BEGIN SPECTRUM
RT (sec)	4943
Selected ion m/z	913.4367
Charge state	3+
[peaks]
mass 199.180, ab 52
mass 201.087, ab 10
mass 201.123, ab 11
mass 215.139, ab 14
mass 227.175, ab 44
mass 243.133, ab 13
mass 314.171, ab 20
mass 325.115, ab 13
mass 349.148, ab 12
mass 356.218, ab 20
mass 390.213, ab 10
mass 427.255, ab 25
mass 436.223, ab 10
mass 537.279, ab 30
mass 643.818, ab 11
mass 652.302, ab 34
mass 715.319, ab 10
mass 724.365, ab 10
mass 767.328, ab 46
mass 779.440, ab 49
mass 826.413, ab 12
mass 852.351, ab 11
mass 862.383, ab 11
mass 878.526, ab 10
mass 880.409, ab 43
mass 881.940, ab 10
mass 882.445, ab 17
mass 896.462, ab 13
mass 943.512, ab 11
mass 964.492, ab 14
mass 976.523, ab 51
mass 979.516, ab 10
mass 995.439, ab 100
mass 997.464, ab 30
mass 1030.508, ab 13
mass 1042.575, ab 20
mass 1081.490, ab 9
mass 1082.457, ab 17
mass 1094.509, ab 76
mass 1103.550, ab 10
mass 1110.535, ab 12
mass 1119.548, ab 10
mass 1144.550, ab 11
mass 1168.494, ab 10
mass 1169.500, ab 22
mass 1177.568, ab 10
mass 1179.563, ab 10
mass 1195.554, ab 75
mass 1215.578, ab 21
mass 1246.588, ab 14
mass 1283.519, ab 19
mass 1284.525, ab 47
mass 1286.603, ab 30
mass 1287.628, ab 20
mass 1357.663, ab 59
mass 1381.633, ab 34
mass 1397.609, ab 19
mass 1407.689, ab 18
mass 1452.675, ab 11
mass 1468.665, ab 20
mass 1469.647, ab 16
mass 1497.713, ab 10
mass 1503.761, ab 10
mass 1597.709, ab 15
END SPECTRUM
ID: GQYILNHGFGGAAAWTVDLDDFTNR
Estimated confidence: high
Other possibilities: none in contention
Elemental formula: C123H176N34O38 | Calculated mass: 2737.2885 Da | Error: -0.1 ppm | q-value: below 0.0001 | Source protein: Chitinase (A0A7M7QHC3) | Residues: 533-557 | Protein's organism: Nasonia vitripennis | Order taken from the database: G1-Y3, I4-H7, G8-F9, T23-R25
Peak identities: 390.213 y3; 537.279 y4; 652.302 y5; 767.328 y6; 880.409 y7; 995.439 y8; 1094.509 y9; 1195.554 y10; 1381.633 y11; 1452.675 y12; 349.148 b3; 826.413 b7; 1030.508 b9; 1144.550 b11; 1215.578 b12; 1286.603 b13; 643.818 b13²⁺; 1357.663 b14; 199.180 internal IL-CO; 201.123 internal TV; 227.175 internal IL

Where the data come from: The sample analysed here came from Nasonia vitripennis. Protease used: trypsin. The mass spectrometer used for acquisition was Q Exactive HF.